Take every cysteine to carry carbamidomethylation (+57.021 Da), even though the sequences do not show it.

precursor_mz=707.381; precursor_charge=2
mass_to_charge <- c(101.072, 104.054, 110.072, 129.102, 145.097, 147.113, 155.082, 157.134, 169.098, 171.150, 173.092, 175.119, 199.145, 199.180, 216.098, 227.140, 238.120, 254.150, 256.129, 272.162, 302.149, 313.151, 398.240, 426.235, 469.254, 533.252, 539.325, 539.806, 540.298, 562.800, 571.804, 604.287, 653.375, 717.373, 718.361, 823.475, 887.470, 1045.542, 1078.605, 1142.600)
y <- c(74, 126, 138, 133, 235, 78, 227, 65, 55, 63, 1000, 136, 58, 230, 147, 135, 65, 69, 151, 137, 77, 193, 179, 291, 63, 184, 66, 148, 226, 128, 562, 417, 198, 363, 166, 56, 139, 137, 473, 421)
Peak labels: 175.119 is y1, 533.252 is y5, 604.287 is y6, 717.373 is y7, 887.470 is y9, 1045.542 is y11, 1142.600 is y12, 571.804 is y12^2, 173.092 is b2, 272.162 is b3, 426.235 is b5, 469.254 is y5-CH4SO, 653.375 is y7-CH4SO, 823.475 is y9-CH4SO, 1078.605 is y12-CH4SO, 539.806 is y12-CH4SO^2, 562.800 is y12-H2O^2, 155.082 is b2-H2O, 254.150 is b3-H2O, 145.097 is a2, 398.240 is a5, 216.098 is internal GTG, 238.120 is internal PGT-H2O, 256.129 is internal PGT, 313.151 is internal PGTG, 104.054 is immonium M
Best hit: TAVPGTGIIAGGPM[+15.9949]R (confidence 0.99)
Mods: oxidation on M14 | Share of listed intensity explained: 80% | Backbone bonds with an ion: 9 of 14 | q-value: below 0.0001 | From protein: Small ribosomal subunit protein uS5 (rpsE, A1B044) | Residues: 108-122 | Precursor neutral mass: 1412.747 Da | Order taken from the database: T1-A2, G7-I8, G11-M14

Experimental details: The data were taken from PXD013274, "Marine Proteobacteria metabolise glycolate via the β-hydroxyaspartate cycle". The sample was obtained from Paracoccus denitrificans PD1222. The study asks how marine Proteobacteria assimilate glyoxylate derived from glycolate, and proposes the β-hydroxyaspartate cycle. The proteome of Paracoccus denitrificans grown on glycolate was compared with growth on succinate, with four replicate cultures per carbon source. The sample: strain: PD1222; material: cells; time: mid-exponential phase; extract: SDS lysate, tryptic peptides (SP3). Digestion enzyme: trypsin. Instrument used: Q Exactive.